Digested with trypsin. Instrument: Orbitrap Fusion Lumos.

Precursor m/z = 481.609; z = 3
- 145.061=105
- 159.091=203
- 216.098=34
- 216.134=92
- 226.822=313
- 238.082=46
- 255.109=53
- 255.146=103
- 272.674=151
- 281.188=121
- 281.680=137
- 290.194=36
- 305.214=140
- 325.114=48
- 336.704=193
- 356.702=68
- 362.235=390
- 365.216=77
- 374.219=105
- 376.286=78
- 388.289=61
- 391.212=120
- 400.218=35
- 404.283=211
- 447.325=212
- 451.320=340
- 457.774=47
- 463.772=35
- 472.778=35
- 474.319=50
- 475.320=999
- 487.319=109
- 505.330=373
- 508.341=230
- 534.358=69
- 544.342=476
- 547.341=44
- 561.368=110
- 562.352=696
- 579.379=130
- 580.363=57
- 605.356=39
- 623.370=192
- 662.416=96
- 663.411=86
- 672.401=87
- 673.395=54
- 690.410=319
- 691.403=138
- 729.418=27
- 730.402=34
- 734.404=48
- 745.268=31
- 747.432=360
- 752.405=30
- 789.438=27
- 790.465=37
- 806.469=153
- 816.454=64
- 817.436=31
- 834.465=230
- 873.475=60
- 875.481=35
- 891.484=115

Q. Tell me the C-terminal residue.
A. K, that is, lysine.

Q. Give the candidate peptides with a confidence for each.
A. [TMTpro]-VTWEDGK[TMTpro], 0.99

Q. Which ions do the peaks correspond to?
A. 451.320 (y1); 508.341 (y2); 623.370 (y3); 752.405 (y4); 404.283 (b1); 505.330 (b2); 691.403 (b3); 605.356 (y3-H2O); 734.404 (y4-H2O); 487.319 (b2-H2O); 673.395 (b3-H2O); 376.286 (a1); 663.411 (a3); 159.091 (imm W); 305.214 (cleaved tag)